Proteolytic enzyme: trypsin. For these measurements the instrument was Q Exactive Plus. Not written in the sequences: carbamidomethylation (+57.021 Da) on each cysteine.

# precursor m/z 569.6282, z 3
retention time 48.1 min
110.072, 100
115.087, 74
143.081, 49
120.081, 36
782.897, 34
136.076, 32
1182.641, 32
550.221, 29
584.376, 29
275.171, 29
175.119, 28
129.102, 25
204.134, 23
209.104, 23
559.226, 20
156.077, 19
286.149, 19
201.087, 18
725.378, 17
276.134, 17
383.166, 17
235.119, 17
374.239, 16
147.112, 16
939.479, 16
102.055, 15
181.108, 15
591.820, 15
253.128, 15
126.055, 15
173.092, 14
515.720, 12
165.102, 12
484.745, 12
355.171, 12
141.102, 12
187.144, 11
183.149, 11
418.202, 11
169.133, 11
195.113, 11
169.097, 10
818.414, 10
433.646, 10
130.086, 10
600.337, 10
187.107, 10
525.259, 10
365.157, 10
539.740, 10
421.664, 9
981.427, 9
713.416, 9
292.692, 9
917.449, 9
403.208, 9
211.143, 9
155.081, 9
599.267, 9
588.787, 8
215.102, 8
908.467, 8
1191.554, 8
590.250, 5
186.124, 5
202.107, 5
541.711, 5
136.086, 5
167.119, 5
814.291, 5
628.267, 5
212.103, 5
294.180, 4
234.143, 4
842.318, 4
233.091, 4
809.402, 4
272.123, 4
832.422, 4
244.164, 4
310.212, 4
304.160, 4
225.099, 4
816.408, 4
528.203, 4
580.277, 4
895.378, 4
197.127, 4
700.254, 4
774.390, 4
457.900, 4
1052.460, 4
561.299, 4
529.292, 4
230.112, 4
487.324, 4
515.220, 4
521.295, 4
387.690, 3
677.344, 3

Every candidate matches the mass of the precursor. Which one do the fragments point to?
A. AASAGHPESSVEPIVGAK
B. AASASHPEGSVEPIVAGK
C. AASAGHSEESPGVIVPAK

B, namely AASASHPEGSVEPIVAGK.

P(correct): 99%
Peak labels:
| m/z | ion |
|---|---|
| 102.06 | immonium E |
| 110.07 | immonium H |
| 115.09 | a2 |
| 129.10 | y1-H2O |
| 130.09 | y1-NH3 |
| 143.08 | b2 |
| 147.11 | y1 |
| 186.12 | y2-H2O |
| 187.11 | y2-NH3 |
| 204.13 | y2 |
| 212.10 | b3-H2O |
| 230.11 | b3 |
| 244.16 | y5^2+ |
| 275.17 | y3 |
| 292.69 | y6^2+ |
| 310.21 | internal-PIV |
| 374.24 | y4 |
| 383.17 | internal-SASH |
| 487.32 | y5 |
| 584.38 | y6 |
| 591.82 | y12^2+ |
| 599.27 | internal-PEGSVE |
| 713.42 | y7 |
| 774.39 | y16-NH3^2+ |
| 782.90 | y16^2+ |
| 809.40 | y17-H2O^2+ |
| 818.41 | y17^2+ |
| 895.38 | b10 |
| 1182.64 | y12 |